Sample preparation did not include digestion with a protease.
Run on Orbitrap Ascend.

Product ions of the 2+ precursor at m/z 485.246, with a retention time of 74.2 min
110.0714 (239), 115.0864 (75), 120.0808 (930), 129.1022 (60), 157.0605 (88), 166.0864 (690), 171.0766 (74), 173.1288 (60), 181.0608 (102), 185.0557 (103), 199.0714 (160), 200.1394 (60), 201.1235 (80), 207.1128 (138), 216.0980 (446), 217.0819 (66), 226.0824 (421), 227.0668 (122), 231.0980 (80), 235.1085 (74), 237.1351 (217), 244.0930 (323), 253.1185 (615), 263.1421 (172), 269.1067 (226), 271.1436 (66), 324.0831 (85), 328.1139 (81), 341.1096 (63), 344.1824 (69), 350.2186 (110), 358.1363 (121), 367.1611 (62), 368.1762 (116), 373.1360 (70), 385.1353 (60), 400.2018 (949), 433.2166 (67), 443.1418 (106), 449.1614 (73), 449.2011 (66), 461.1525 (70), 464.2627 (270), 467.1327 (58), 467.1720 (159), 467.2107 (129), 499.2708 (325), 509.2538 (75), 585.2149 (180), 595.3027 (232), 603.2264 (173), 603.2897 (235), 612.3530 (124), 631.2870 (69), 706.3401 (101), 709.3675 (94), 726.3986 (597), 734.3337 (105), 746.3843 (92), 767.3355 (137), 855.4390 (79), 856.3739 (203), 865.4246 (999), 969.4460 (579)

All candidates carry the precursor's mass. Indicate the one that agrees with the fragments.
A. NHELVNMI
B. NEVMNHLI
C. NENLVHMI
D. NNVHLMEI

Candidate C.

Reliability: 0.99
Fragment ions: {"y2": 263.1421, "y3": 400.2018, "y4": 499.2708, "y5": 612.3530, "y6": 726.3986, "y7": 855.4390, "b2": 244.0930, "b3": 358.1363, "y6-17": 709.3675, "b2-18": 226.0824, "b2-17": 227.0668, "b3-17": 341.1096, "a2": 216.0980, "internal LVH": 350.2186, "internal VHM": 368.1762, "internal NLVH": 464.2627, "imm H": 110.0714}